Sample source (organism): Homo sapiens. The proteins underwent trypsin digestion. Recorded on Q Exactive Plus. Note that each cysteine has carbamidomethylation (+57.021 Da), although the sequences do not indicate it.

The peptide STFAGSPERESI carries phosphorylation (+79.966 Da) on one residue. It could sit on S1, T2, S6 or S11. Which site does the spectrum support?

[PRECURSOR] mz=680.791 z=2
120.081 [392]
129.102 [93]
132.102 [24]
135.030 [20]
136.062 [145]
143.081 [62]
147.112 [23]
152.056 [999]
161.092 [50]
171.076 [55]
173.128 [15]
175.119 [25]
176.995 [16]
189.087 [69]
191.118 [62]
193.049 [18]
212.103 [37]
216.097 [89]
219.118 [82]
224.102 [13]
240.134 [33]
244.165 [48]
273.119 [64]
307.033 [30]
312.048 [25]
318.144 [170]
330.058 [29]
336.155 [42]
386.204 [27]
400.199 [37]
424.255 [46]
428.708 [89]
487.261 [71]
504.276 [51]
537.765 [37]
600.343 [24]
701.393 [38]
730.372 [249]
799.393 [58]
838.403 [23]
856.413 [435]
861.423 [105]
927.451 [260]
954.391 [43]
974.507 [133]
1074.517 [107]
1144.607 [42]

The modification resides on S6; written in full, STFAGS[Phospho]PERESI. The assignment to S6 agrees with b2 at 189.087, b3 at 336.155 and y8 at 954.391, while the assignment to T2 does not. The modification must be on S6, not on S1, to fit b2 at 189.087, b3 at 336.155 and y8 at 954.391. For y4 at 504.276 and y6 at 730.372, S6 gives a match and placement on S11 gives none.

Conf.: 99%
Matched peaks: 132.102 [y1]; 504.276 [y4]; 730.372 [y6]; 954.391 [y8]; 189.087 [b2]; 336.155 [b3]; 799.393 [y7-H3PO4]; 400.199 [y7-H3PO4++]; 856.413 [y8-H3PO4]; 428.708 [y8-H3PO4++]; 927.451 [y9-H3PO4]; 1074.517 [y10-H3PO4]; 537.765 [y10-H3PO4++]; 171.076 [b2-H2O]; 318.144 [b3-H2O]; 161.092 [a2]; 120.081 [immonium F]